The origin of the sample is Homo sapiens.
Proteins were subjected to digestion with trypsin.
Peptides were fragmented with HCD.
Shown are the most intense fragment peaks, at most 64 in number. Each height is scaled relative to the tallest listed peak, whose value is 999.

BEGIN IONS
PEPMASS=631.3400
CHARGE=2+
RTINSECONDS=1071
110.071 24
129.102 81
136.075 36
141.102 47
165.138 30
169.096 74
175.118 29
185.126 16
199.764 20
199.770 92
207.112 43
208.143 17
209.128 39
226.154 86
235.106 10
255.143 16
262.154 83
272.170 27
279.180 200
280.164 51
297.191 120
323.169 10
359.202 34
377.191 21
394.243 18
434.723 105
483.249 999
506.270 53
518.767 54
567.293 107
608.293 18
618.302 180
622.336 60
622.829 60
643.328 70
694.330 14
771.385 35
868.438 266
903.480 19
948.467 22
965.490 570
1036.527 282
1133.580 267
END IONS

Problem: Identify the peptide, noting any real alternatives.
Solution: KPAPPQHFSPR
Match probability: 99%

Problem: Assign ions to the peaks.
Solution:
H immonium	110.071
int(PA-CO)	141.102
int(PA)	169.096
y1	175.118
int(FS-CO)	207.112
b2-H2O	208.143
b2-NH3	209.128
b2	226.154
int(FS)	235.106
y2-NH3	255.143
y2	272.170
b3-H2O	279.180
b3-NH3	280.164
b3	297.191
int(PPQ)	323.169
y3	359.202
y6-H2O++	377.191
b4	394.243
y7++	434.723
y8++	483.249
y4	506.270
y9++	518.767
y10++	567.293
parent-H2O++	622.336
parent-NH3++	622.829
y5	643.328
int(PPQHFS)	694.330
y6	771.385
y7	868.438
b8	903.480
y8-NH3	948.467
y8	965.490
y9	1036.527
y10	1133.580

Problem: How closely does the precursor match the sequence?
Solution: By calculation the m/z is 631.3436, which means an error of -5.8 ppm.

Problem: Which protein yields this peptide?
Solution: Ubiquitin carboxyl-terminal hydrolase 36 (USP36, Q9P275), residues 538 to 548.

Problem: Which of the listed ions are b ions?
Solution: b2, b3, b4 and b8.

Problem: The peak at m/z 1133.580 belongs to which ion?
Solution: The signal at m/z 1133.580 is annotated y10: the last 10 residues (PAPPQHFSPR), charge 1+.